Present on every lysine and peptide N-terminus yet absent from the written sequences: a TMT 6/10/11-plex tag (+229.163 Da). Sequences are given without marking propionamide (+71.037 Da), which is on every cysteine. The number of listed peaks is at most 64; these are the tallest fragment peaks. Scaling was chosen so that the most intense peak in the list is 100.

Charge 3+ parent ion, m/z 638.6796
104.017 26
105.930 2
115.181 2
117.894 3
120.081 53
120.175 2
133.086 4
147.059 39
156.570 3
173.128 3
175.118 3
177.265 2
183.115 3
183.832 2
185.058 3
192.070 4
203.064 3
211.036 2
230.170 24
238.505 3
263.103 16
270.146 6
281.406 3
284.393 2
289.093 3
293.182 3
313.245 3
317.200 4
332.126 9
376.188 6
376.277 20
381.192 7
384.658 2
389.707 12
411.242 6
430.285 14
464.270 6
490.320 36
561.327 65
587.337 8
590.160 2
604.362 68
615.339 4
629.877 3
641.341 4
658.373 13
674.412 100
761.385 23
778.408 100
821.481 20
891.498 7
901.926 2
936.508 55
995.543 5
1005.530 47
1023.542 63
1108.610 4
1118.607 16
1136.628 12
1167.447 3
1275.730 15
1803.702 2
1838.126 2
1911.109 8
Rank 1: SLMLFDSICNNK, probability 0.99
Modified residues: only the fixed ones; Calculated mass: 1913.0156 Da; Error: +0.7 ppm; Bond coverage: 11 of 11; Species: Mus musculus; Peptide ends: one end was not made by the enzyme
Ions assigned:
104.017 26 unassigned
105.930 2 unassigned
115.181 2 unassigned
117.894 3 unassigned
120.081 53 imm F
120.175 2 unassigned
133.086 4 unassigned
147.059 39 unassigned
156.570 3 unassigned
173.128 3 unassigned
175.118 3 unassigned
177.265 2 unassigned
183.115 3 unassigned
183.832 2 unassigned
185.058 3 internal DS-H2O
192.070 4 unassigned
203.064 3 internal DS
211.036 2 unassigned
230.170 24 tag ion
238.505 3 unassigned
263.103 16 internal FD
270.146 6 unassigned
281.406 3 unassigned
284.393 2 unassigned
289.093 3 unassigned
293.182 3 unassigned
313.245 3 unassigned
317.200 4 b(1)
332.126 9 unassigned
376.188 6 internal LFD
376.277 20 y(1)
381.192 7 y(4)-NH3^2
384.658 2 unassigned
389.707 12 y(4)^2
411.242 6 unassigned
430.285 14 b(2)
464.270 6 unassigned
490.320 36 y(2)
561.327 65 b(3)
587.337 8 y(3)-NH3
590.160 2 unassigned
604.362 68 y(3)
615.339 4 unassigned
629.877 3 unassigned
641.341 4 unassigned
658.373 13 unassigned
674.412 100 b(4)
761.385 23 y(4)-NH3
778.408 100 y(4)
821.481 20 b(5)
891.498 7 y(5)
901.926 2 unassigned
936.508 55 b(6)
995.543 5 a(7)
1005.530 47 b(7)-H2O
1023.542 63 b(7)
1108.610 4 unassigned
1118.607 16 b(8)-H2O
1136.628 12 b(8)
1167.447 3 unassigned
1275.730 15 unassigned
1803.702 2 unassigned
1838.126 2 unassigned
1911.109 8 unassigned

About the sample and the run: The biological material was derived from Mus musculus. Experimental condition: material: brain myelin; mixed conditions: wild type and FA2H knockout at 6, 13 and 17 months. The peptides come from proteins digested with trypsin. The mass spectrometer was LTQ Orbitrap Velos. Peaks come from MaxQuant's processed lists, in which most multiply charged fragments are given as 1+.